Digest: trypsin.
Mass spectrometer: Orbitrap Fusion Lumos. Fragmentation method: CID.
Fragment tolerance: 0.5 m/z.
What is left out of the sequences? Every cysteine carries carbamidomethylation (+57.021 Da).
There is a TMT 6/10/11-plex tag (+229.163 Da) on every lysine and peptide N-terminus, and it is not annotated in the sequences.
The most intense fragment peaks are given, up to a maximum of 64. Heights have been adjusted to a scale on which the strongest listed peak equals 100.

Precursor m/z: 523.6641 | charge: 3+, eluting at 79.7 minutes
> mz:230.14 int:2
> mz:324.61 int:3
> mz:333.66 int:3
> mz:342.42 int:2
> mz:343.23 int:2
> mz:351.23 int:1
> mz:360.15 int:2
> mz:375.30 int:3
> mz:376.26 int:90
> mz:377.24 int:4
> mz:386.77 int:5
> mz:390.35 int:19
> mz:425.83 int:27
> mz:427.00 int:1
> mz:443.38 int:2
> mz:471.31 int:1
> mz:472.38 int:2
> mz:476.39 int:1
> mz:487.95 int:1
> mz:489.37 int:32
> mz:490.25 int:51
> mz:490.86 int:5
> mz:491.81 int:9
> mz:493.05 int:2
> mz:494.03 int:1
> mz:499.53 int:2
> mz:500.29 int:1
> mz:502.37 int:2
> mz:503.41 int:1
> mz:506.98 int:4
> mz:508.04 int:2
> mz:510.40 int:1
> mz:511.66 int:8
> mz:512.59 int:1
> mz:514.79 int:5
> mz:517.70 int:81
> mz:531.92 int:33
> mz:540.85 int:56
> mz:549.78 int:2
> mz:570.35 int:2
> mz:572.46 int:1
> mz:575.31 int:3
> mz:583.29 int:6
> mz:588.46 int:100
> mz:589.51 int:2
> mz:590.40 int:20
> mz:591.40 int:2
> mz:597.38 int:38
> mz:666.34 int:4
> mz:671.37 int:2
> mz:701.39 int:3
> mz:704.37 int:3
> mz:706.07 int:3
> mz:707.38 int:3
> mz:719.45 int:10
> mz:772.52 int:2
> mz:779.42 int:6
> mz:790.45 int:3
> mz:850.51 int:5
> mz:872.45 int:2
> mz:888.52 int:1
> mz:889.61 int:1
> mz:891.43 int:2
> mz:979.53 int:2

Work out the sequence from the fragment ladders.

A neutral mass of 1567.970 Da follows from the precursor at m/z 523.6641 with charge 3+.

From a start of water plus a proton (19.018), the y ions read from the C-terminal end:
y1 376.26: +357.24 = K(+229.16)
y2 489.37: +113.11 = L/I
y3 590.40: +101.03 = T
y4 719.45: +129.05 = E
y5 790.45: +71.00 = A
Spacing between the final y ion and MH+: 778.53 = a stretch of undetermined residues

b ladder, read from the N-terminal end, beginning with a proton (1.007):
b(n) 666.34: +665.33 = a stretch of undetermined residues
b(n) 779.42: +113.08 = L/I
b(n) 850.51: +71.09 = A
b(n) 979.53: +129.02 = E
Spacing between the final b ion and MH+ minus water: 571.44 = a stretch of undetermined residues

Sequence with mass gaps: {665.33}LAETLK. I and L are not distinguished.

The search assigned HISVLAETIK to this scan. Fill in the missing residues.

665.33 Da is [+229.1629]-HISV, whose residues add up to 665.406.
Whole peptide: calculated 1567.970 Da, measured 1567.970.

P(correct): 99%
Peak identities: 376.26 = y1, 489.37 = y2, 590.40 = y3, 719.45 = y4, 790.45 = y5, 666.34 = b4, 333.66 = b4^2, 779.42 = b5, 390.35 = b5^2, 850.51 = b6, 425.83 = b6^2, 979.53 = b7, 490.25 = b7^2, 540.85 = b8^2, 597.38 = b9^2, 701.39 = y4-H2O, 386.77 = y5-H2O^2, 443.38 = y6-H2O^2, 531.92 = b8-H2O^2, 588.46 = b9-H2O^2, 517.70 = parent-H2O^3, 377.24 = y1 isotope, 591.40 = y3 isotope